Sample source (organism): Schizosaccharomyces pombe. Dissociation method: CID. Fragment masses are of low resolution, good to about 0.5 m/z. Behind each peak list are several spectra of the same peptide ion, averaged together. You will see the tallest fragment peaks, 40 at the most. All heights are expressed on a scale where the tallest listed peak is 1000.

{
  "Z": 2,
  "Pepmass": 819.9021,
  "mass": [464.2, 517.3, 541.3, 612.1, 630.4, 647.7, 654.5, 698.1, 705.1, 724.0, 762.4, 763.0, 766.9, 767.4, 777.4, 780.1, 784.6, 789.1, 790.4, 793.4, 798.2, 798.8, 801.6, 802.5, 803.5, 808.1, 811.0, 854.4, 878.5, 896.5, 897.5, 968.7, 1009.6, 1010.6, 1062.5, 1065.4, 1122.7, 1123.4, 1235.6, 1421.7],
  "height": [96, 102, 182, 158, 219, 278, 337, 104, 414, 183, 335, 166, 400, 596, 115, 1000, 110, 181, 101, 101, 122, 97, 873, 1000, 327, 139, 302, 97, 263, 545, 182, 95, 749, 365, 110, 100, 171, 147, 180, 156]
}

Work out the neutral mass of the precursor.
By the relation M = (m/z − 1.00728) × 2, M is 1637.790 Da.

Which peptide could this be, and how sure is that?
DDDGNIIEIIHGEAK - 0.99

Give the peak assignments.
y5 (541.3), y6 (654.5), y7 (767.4), y8 (896.5), y9 (1009.6), y10 (1122.7), y12^2 (647.7), y13^2 (705.1), y14^2 (762.4), b5 (517.3), b6 (630.4), b11 (1235.6), b13 (1421.7), y8-18 (878.5), b8-18 (854.4), p-18^2 (811.0), y8 iso1 (897.5), y9 iso1 (1010.6)